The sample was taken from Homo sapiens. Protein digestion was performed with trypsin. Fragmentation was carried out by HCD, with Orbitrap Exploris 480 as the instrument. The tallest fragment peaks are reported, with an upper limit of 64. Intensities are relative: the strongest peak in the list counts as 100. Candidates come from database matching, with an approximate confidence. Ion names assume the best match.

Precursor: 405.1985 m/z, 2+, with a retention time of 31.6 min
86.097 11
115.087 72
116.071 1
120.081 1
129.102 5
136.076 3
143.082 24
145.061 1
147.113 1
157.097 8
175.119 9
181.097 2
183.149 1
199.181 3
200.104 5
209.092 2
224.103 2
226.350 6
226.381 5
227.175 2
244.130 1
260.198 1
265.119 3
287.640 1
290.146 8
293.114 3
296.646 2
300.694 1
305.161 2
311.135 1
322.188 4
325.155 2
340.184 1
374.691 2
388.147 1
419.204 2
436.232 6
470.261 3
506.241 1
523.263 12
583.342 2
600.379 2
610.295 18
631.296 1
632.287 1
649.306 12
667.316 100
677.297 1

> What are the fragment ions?
115.087 a1+ | 120.081 imm(F) | 143.082 b1+ | 145.061 internal GS | 175.119 y1+ | 200.104 b2+ | 296.646 y5-H2O++ | 305.161 y2-NH3+ | 322.188 y2+ | 325.155 y6-H2O++ | 419.204 y3-NH3+ | 436.232 y3+ | 506.241 y4-NH3+ | 523.263 y4+ | 610.295 y5+ | 649.306 y6-H2O+ | 667.316 y6+

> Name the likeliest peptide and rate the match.
[+43.0058]-VGSSNFR
How sure: 85%
Next best: something unlisted (15%)